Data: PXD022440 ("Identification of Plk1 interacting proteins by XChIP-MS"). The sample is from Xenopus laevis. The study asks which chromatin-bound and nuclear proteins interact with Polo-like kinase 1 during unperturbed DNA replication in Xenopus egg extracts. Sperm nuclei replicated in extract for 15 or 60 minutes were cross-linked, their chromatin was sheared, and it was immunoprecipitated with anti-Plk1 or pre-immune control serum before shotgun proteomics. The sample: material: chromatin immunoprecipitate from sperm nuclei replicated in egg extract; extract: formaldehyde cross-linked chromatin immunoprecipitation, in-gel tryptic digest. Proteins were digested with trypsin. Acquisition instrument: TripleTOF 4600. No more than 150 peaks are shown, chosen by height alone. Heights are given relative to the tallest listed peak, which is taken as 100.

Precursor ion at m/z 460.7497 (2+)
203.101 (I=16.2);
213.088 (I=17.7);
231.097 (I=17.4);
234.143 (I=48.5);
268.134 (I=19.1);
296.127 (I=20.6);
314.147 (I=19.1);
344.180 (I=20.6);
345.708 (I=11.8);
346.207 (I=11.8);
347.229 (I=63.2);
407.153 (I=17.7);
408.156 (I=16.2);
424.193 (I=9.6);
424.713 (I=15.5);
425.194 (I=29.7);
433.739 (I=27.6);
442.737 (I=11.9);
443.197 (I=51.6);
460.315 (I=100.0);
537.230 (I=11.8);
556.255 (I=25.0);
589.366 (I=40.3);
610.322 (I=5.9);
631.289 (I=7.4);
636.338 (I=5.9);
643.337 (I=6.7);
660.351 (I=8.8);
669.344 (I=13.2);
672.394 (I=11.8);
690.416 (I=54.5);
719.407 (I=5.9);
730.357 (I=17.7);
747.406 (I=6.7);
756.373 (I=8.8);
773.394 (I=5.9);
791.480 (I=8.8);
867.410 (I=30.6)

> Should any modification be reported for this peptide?
No, nothing to report.

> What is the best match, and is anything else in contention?
  ETTEIISK, 0.90

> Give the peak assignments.
234.143 -> y2, 347.229 -> y3, 589.366 -> y5, 690.416 -> y6, 345.708 -> y6++, 231.097 -> b2, 672.394 -> y6-H2O, 213.088 -> b2-H2O, 556.255 -> b5-H2O, 669.344 -> b6-H2O, 756.373 -> b7-H2O, 203.101 -> a2, 344.180 -> int. TEI

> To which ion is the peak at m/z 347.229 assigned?
You are looking at y3 at m/z 347.229, which corresponds to the last 3 residues (ISK), charge 1+.

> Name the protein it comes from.
Serine/threonine-protein phosphatase PGAM5, mitochondrial (pgam5, Q5FWM4), residues 142 to 149 (other genes whose proteins hold it: 2).

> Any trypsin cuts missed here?
Missed cleavages: none.

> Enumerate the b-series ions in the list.
b2.